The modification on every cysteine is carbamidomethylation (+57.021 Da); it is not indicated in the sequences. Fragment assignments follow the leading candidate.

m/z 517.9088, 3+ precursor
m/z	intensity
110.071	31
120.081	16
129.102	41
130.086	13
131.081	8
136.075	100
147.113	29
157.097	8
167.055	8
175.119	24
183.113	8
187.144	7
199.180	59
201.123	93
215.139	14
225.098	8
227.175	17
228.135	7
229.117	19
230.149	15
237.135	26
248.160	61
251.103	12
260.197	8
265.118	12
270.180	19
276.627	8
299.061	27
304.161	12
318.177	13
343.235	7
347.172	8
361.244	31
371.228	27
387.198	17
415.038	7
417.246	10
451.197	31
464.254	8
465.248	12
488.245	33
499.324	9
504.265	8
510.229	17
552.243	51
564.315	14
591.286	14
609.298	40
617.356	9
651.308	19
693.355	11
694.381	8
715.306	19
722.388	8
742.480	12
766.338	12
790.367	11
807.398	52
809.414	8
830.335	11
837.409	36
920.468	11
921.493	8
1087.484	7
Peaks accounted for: 175.12 (y1 +R), 304.16 (y2 +E), 451.20 (y3 +M[Oxidation]), 552.24 (y4 +T), 276.63 (y4²⁺), 715.31 (y5 +Y), 830.34 (y6 +D), 1087.48 (y9 +SGL), 229.12 (b2 +DI), 465.25 (b4 +VH), 609.30 (b6 +SG), 722.39 (b7 +L), 837.41 (b8 +D), 387.20 (y3-CH4SO), 488.25 (y4-CH4SO), 651.31 (y5-CH4SO), 766.34 (y6-CH4SO), 591.29 (b6-H2O), 201.12 (a2), 809.41 (a8), 110.07 (imm. H), 136.08 (imm. Y)
Proposed sequence: DIVHSGLDYTM[Oxidation]ER, very high, 99%
PTMs: oxidation on M11 | Molecular formula: C65H102N18O24S | Monoisotopic mass: 1550.7035 Da | Precursor mass error: +0.7 ppm | Explained intensity: 46% | Cleavages seen: 9 of 12 | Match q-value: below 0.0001 | Protein: glutamate dehydrogenase [NAD(P)(+)] (100123602, A0A7M7GH58) | Position in protein: 495-507 | Neutral mass: 1550.705 Da | Order not fixed by the main ion series: D1-I2, V3-H4, S5-G6

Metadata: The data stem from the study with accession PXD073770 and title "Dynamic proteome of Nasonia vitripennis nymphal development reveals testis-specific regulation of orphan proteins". The biological material was derived from Nasonia vitripennis. Protein cleavage by trypsin. The mass spectrometer was Q Exactive HF.